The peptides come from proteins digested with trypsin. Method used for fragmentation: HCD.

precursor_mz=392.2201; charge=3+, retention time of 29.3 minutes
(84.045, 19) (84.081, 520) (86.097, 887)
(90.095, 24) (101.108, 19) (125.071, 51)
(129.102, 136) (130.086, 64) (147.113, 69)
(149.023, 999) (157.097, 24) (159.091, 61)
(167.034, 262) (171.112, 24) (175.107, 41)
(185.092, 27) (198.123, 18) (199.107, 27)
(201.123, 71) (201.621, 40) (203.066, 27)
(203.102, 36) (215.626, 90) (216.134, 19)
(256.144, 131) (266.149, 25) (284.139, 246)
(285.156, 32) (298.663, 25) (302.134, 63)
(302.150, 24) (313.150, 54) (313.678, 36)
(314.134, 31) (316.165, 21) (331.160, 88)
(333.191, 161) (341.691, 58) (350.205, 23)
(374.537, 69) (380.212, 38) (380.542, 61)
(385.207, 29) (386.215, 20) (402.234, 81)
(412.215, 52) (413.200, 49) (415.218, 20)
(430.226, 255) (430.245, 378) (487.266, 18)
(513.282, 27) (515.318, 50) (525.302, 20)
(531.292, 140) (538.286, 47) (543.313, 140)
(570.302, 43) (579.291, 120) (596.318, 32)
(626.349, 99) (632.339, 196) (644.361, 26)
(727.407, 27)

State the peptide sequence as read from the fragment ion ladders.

For precursor m/z 392.2201 and charge 3+: neutral mass 1173.638 Da.

Start at 19.018 (water plus a proton) and follow the y series from the C-terminus:
y1 147.113: +128.095 = K
y2 333.191: +186.078 = W
y3 430.245: +97.054 = P
y4 531.292: +101.047 = T
y5 632.339: +101.047 = T
Last y -> MH+ (whole peptide): 542.31 = an unassigned stretch

b-ion ladder, read starting at the N-terminus, from a single proton (1.007):
b2 216.134: +215.127 = a gap that could be K + S
b3 331.160: +115.026 = D
b4 430.226: +99.066 = V
b5 543.313: +113.087 = L/I
b6 644.361: +101.048 = T

Sequence with mass gaps: <215.127>DVLTTPWK. Read L as L or I.

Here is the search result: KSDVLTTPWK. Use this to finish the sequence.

KS weighs 215.127, for the gap of 215.127.
Its calculated mass is 1173.639 Da, and the precursor gives 1173.638.

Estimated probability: 99%
Identified fragments: imm. K-NH3 (84.08), imm. L/I (86.10), a1 (101.11), y1-H2O (129.10), y1-NH3 (130.09), y1 (147.11), imm. W (159.09), internal TT-CO (175.11), internal TT-H2O (185.09), b2-H2O (198.12), b2-NH3 (199.11), internal SD (203.07), internal TT (203.10), y3^2 (215.63), b2 (216.13), internal PW-CO (256.14), y4^2 (266.15), internal PW (284.14), internal SDV (302.13), b3-H2O (313.15), b6-H2O^2 (313.68), b3-NH3 (314.13), y2-NH3 (316.17), b3 (331.16), y2 (333.19), p-H2O^3 (386.22), a4 (402.23), b4-H2O (412.22), b4-NH3 (413.20), internal SDVL (415.22), b4 (430.23), y3 (430.25), y4-H2O (513.28), a5 (515.32), b5-H2O (525.30), y4 (531.29), b5 (543.31), b6-H2O (626.35), y5 (632.34), b6 (644.36)